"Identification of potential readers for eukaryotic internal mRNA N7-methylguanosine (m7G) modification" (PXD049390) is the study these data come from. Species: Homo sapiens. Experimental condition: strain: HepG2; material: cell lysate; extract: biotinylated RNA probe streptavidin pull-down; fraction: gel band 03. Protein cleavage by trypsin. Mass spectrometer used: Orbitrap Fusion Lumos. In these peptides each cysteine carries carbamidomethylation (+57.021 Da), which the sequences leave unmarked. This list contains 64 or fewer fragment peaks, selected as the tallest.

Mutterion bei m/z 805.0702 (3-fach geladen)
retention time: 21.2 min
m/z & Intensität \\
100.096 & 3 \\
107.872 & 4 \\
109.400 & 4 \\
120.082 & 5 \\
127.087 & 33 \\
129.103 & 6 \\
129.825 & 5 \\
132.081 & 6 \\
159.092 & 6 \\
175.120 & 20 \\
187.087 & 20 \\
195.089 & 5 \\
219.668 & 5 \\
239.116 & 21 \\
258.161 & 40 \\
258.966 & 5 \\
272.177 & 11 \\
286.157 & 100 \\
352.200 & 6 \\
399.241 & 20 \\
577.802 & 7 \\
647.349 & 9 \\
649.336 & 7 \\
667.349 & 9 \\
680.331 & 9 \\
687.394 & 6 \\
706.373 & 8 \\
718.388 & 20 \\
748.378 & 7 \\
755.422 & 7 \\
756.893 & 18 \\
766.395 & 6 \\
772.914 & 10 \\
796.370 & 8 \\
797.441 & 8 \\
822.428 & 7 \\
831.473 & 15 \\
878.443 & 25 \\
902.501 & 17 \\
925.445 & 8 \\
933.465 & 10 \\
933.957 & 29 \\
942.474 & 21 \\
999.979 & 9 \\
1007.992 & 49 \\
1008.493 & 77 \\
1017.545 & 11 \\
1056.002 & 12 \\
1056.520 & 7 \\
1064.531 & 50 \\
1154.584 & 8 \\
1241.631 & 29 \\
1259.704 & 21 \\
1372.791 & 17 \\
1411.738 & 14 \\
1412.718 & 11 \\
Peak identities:
Imm-W 159.092
y1 175.120
a2 258.161
b2 286.157
b3 399.241
y10^2+ 577.802
y5 647.349
y13^2+ 706.373
y6 718.388
y14-NH3^2+ 748.378
y14^2+ 756.893
y7 831.473
y16^2+ 878.443
y8 902.501
y17-H2O^2+ 933.465
y17-NH3^2+ 933.957
y17^2+ 942.474
y18^2+ 1007.992
y18^2+ M+1 1008.493
y9 1017.545
b19^2+ 1056.002
y19^2+ 1064.531
y10 1154.584
y11 1241.631
y13 1411.738
ID: VWIMQNETGISHDAIAQESKR, almost certain
Elemental formula: C103H165N31O34S | Precursor mass error: +1.3 ppm | Share of listed intensity explained: 68% | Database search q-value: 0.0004 | Source protein: Zinc finger CCCH domain-containing protein 7A (ZC3H7A, Q8IWR0) | Taxon: Homo sapiens | Neutral mass: 2412.189 Da | Stretches of unproven order: V1-W2, N6-E7, G9-I10, Q17-S19